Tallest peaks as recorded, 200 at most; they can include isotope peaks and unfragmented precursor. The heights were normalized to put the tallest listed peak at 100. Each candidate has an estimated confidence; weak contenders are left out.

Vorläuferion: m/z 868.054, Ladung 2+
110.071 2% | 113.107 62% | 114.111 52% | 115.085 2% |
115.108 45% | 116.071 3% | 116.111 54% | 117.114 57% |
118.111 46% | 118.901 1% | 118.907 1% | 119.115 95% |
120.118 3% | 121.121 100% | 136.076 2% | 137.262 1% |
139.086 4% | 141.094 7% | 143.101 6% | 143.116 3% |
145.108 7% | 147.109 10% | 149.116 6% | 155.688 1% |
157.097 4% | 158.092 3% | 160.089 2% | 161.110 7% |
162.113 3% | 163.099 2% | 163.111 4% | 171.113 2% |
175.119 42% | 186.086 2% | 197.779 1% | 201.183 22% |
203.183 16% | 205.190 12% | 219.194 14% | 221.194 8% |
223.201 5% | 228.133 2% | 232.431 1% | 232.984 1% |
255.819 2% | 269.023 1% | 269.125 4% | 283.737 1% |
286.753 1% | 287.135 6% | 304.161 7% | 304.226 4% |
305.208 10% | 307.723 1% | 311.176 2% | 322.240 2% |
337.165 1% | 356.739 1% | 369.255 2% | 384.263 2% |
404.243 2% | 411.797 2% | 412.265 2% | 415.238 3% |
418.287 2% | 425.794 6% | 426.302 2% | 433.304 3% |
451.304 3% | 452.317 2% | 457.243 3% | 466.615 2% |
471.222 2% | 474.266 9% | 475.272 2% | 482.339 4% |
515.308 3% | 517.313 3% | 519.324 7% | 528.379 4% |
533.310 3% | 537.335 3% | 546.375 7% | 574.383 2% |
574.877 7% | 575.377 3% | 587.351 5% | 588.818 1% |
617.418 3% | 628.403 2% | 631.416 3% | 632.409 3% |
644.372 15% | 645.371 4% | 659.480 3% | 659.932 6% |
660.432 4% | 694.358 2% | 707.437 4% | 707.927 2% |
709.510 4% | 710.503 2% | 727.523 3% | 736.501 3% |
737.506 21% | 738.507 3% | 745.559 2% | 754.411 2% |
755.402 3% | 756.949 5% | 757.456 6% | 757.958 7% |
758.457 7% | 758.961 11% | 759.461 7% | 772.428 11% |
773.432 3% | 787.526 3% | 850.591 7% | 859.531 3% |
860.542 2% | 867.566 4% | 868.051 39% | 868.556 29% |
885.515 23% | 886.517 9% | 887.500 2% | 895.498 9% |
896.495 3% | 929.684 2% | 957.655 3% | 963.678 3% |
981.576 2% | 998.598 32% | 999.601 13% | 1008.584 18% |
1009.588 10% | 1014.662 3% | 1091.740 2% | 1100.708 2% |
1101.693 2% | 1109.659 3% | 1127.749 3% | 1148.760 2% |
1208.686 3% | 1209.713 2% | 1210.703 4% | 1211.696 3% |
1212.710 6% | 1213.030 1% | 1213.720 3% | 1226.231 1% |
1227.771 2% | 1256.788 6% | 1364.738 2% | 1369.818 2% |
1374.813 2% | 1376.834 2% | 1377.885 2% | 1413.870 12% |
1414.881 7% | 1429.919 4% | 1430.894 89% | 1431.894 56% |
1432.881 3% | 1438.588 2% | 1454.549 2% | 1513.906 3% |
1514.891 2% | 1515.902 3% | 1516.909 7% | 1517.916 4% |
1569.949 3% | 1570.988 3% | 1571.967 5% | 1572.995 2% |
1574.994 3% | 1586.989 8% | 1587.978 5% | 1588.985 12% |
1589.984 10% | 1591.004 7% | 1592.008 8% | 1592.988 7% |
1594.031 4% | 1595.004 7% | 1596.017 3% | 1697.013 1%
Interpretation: [iTRAQ8plex]-K[iTRAQ8plex]ILQGIGIER
Confidence: 0.99
Calculated monoisotopic mass: 1734.0977 Da
Share of listed intensity explained: 54%
Cleavages seen: 9 of 9
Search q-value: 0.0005
From protein: Large ribosomal subunit protein bL19c (rpl19, A0T0C7)
Position in protein: 68-77
Taxon: Phaeodactylum tricornutum
Measured neutral mass: 1734.093 Da
Explained peaks: 113.107 -> reporter ion, 114.111 -> reporter ion, 115.108 -> reporter ion, 116.111 -> reporter ion, 117.114 -> reporter ion, 118.111 -> reporter ion, 119.115 -> reporter ion, 120.118 -> reporter ion, 121.121 -> reporter ion, 158.092 -> y1-NH3, 175.119 -> y1, 228.133 -> int. GIG, 287.135 -> y2-NH3, 304.161 -> y2, 457.243 -> y4-NH3, 474.266 -> y4, 475.272 -> y4 isotope, 574.877 -> b5++, 575.377 -> b5++ isotope, 587.351 -> y5, 631.416 -> b6++, 644.372 -> y6, 645.371 -> y6 isotope, 659.932 -> b7++, 660.432 -> b7++ isotope, 709.510 -> a1, 737.506 -> b1, 738.507 -> b1 isotope, 754.411 -> y7-H2O, 755.402 -> y7-NH3, 772.428 -> y7, 773.432 -> y7 isotope, 850.591 -> b2, 859.531 -> precursor-NH3++, 868.051 -> precursor++, 868.556 -> precursor++ isotope, 885.515 -> y8, 886.517 -> y8 isotope, 963.678 -> b3, 981.576 -> y9-NH3, 998.598 -> y9, 999.601 -> y9 isotope, 1091.740 -> b4, 1148.760 -> b5

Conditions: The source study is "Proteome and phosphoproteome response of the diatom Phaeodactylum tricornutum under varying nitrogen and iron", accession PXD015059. Sample organism: Phaeodactylum tricornutum. Conditions of this sample: material: cells. The digest was prepared with trypsin. Mass spectrometer: LTQ Orbitrap Velos.